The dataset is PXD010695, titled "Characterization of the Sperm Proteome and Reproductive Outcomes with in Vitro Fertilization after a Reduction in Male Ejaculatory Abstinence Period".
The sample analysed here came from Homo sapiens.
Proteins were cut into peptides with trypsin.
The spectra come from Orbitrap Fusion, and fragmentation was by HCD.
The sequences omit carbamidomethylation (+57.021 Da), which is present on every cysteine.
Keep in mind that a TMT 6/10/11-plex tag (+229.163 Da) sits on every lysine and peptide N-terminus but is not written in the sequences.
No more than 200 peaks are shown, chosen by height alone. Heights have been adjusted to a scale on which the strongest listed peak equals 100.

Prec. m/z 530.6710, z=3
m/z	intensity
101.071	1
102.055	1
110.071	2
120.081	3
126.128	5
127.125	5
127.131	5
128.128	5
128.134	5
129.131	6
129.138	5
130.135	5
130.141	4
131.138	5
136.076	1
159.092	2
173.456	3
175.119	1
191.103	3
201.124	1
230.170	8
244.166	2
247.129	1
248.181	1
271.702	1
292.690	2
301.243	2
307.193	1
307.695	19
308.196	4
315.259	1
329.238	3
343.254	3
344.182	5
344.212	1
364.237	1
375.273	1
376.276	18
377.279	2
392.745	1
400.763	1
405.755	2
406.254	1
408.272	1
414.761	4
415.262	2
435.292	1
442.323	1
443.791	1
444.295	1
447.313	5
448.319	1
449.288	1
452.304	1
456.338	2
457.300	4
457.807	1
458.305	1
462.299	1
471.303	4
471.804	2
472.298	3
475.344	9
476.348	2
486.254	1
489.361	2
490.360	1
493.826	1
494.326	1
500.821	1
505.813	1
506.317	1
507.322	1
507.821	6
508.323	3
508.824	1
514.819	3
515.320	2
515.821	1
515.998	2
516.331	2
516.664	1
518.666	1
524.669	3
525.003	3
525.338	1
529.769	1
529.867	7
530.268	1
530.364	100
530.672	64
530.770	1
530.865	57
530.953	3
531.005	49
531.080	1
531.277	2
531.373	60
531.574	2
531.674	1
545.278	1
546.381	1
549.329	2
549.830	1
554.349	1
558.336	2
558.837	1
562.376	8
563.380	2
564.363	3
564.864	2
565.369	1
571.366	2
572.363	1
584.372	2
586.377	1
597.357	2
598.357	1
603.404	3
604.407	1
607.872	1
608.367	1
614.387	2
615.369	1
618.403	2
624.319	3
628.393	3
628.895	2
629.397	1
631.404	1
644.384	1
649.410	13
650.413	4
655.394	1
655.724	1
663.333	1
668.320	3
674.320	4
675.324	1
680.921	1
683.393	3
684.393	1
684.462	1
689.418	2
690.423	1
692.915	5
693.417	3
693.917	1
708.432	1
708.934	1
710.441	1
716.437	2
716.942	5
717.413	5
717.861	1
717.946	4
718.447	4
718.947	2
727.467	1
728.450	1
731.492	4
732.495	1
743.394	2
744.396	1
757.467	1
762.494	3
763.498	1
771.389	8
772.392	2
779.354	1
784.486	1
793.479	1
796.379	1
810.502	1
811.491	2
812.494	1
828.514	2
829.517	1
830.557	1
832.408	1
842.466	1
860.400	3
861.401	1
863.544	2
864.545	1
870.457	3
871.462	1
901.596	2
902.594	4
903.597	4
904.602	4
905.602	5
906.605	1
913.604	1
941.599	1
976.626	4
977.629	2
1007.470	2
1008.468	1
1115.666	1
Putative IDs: {"RIDITLSSVK": "high"}
Theoretical neutral mass: 1588.9918 Da
Precursor error: -0.4 ppm
Explained intensity: 35%
Bond coverage: 7 of 9
Protein: Galectin-3-binding protein (LGALS3BP, Q08380)
Protein's organism: Homo sapiens
Observed mass: 1588.991 Da
Stretches of unproven order: R1-D3
What each peak is: prec^3+ = 530.672 | b3^2+ = 307.695 | y1 = 376.276 | y4 = 649.410 | y2 = 475.344 | y3 = 562.376 | tag ion = 230.170 | reporter ion = 129.131 | reporter ion = 128.134 | reporter ion = 128.128 | reporter ion = 129.138 | reporter ion = 130.135 | reporter ion = 127.131 | reporter ion = 127.125 | reporter ion = 126.128 | reporter ion = 131.138 | reporter ion = 130.141 | b5^2+ = 414.761 | b3^2+ isotope = 308.196 | b6^2+ = 471.303 | y7 = 976.626 | y4 isotope = 650.413 | prec-18^3+ = 524.669 | y5 = 762.494 | b7^2+ = 514.819 | prec-18^3+ isotope = 525.003 | b5 = 828.514 | b7^2+ isotope = 515.320 | y1 isotope = 377.279 | b6^2+ isotope = 471.804 | y7 isotope = 977.629 | b5-17 = 811.491 | y2 isotope = 476.348 | y3 isotope = 563.380 | y6 = 863.544 | b8-18^2+ = 549.329 | b3 = 614.387 | b3-17 = 597.357 | b8^2+ = 558.336 | b5^2+ isotope = 415.262 | b5-18^2+ = 405.755 | b7-18^2+ = 505.813 | b4-17 = 710.441 | prec-18^3+ 2nd isotope = 525.338 | y6 isotope = 864.545 | b4^2+ = 364.237 | y5 isotope = 763.498 | b8^2+ isotope = 558.837 | b5-18^2+ isotope = 406.254 | b6 = 941.599 | b5-18 = 810.502 | b5 isotope = 829.517 | b8-18^2+ isotope = 549.830 | b9^2+ = 607.872 | b7-18^2+ isotope = 506.317 | b5-17 isotope = 812.494 | b8 = 1115.666 | b3-17 isotope = 598.357 | y4-18 = 631.404 | b4 = 727.467 | b7^2+ 2nd isotope = 515.821 | a6 = 913.604 | b6-18^2+ = 462.299